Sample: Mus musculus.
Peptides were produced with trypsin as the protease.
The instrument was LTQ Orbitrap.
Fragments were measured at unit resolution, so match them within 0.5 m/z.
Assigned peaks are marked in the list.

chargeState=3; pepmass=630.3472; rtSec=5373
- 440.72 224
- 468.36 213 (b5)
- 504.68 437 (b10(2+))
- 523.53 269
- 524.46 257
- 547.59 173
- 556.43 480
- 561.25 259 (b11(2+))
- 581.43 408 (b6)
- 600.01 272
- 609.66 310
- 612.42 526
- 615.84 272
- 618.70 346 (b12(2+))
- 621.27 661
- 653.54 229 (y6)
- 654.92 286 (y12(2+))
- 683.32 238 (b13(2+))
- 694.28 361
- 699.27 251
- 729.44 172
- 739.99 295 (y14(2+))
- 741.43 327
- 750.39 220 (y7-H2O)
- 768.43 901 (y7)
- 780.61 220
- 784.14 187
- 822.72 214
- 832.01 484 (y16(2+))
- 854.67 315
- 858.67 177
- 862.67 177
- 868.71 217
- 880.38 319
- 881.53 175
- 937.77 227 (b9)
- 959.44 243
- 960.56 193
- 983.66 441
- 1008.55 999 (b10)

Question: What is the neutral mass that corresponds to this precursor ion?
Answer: 1888.020 Da, which is the difference m/z − 1.00728 multiplied by 3.

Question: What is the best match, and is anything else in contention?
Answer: ILAIGLINEALDEGDAQK[Label:13C(6)]
Certainty: 0.99
Not ruled out: none

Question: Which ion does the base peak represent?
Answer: That's b10 at m/z 1008.55, in other words the first 10 residues (ILAIGLINEA), charge 1+.